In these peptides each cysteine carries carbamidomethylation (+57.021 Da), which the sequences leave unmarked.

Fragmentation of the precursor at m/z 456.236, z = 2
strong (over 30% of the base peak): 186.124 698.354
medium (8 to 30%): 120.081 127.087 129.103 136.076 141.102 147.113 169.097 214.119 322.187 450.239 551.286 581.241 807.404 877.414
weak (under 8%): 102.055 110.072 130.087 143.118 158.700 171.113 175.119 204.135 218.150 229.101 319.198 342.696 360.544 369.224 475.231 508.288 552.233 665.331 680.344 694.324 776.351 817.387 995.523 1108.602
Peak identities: 147.113 = y1 | 218.150 = y2 | 319.198 = y3 | 450.239 = y4 | 551.286 = y5 | 698.354 = y6 | 214.119 = b2 | 694.324 = b6 | 129.103 = y1-H2O | 130.087 = y1-NH3 | 680.344 = y6-H2O | 186.124 = a2 | 120.081 = imm F
Best candidate: NVFTMTAK (confident)
PTMs: none | Monoisotopic mass: 910.4582 Da | Explained intensity: 63% | Cleavages seen: 6 of 7 | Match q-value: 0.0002 | From protein: Small ribosomal subunit protein uS5m (MRPS5, P82675) | Residues: 227-234 | Species: Homo sapiens

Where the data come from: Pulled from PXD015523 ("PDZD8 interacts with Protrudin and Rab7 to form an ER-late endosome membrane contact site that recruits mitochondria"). Species sampled: Homo sapiens. Sample details: strain: HCT116; material: cells; treatment: DSP crosslinking; extract: immunoprecipitation, on-bead tryptic digest. Enzymatic digestion was performed using trypsin. Source instrument: Q Exactive Plus. These are deconvoluted peaks, so an ion of higher charge, the precursor included, can appear at its 1+ m/z.